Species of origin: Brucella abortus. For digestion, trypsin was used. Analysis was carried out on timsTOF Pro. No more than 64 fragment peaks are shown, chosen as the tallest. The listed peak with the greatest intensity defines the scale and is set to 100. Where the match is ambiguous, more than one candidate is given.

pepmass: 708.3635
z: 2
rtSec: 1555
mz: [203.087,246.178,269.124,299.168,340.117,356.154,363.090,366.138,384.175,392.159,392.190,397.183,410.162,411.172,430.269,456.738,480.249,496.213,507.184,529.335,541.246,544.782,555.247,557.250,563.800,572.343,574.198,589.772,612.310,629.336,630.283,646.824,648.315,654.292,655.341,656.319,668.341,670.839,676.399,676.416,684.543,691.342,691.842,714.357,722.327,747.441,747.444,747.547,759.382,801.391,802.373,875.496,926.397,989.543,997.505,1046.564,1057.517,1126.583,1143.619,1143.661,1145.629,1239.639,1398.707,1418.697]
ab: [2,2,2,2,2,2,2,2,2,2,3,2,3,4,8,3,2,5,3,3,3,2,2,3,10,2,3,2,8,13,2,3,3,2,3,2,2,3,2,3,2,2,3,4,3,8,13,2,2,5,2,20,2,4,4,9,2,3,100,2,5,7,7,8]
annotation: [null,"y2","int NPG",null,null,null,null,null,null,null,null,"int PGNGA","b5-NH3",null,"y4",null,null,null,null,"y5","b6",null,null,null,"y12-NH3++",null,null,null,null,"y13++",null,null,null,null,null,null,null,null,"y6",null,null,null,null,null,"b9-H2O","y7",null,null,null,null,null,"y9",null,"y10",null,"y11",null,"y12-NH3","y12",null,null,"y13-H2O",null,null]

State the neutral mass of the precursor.
Using (m/z − 1.00728) × 2, the mass is 1414.712 Da.

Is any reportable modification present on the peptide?
None to report.

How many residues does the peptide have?
Peptide length = 15 residues.

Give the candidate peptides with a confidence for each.
ASNPGNGAAFVSPVK - 90%

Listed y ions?
y2, y4, y5, y6, y7, y9, y10, y11, y12 and y13.